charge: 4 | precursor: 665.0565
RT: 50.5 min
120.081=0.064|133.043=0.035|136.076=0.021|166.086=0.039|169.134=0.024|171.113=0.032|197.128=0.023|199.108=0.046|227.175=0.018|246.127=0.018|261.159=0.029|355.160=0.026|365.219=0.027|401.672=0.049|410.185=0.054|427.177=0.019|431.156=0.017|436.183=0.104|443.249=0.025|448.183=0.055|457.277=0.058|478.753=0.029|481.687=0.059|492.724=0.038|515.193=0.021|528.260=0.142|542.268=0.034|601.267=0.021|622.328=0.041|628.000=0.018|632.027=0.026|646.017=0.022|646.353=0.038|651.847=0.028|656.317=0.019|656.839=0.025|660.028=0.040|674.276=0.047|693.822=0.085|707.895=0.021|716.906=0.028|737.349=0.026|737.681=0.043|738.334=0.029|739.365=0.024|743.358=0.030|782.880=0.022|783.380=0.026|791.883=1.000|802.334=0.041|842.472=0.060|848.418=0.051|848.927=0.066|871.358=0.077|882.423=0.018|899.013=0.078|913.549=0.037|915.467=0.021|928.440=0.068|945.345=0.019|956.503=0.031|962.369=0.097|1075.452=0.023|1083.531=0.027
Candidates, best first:
#1 QDGFPEQC[Carbamidomethyl]IPVWMFALHSDRHS	probable
PTMs: carbamidomethylation on C8
Formula: C118H169N33O34S2
Mass error: +0.7 ppm
Bond coverage: 9 of 21
Neutral mass: 2656.197 Da
Residues whose order the peaks leave open: Q1-F4, P5-E6, W12-L16, S18-S22
What each peak is: 791.883 -> y13^2+ | 528.260 -> y13^3+ | 962.369 -> b8 | 693.822 -> y11^2+ | 928.440 -> y15^2+ | 848.927 -> y14^2+ 13C | 120.081 -> immonium F | 448.183 -> b4 | 848.418 -> y14^2+ | 674.276 -> b6 | 737.681 -> y18^3+ 13C | 802.334 -> b7 | 133.043 -> immonium C(cam) | 743.358 -> y12^2+ | 738.334 -> y6 | 355.160 -> internal-PEQ | 783.380 -> y13-NH3^2+ | 737.349 -> y18^3+ | 169.134 -> internal-PV-CO | 197.128 -> internal-PV | 1075.452 -> b9 | 782.880 -> y13-H2O^2+ | 515.193 -> internal-PEQC[Carbamidomethyl] | 601.267 -> y5 | 945.345 -> b8-NH3 | 431.156 -> b4-NH3

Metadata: Sample details: run type: standard. The method of fragmentation was HCD. Origin: chemical peptide synthesis.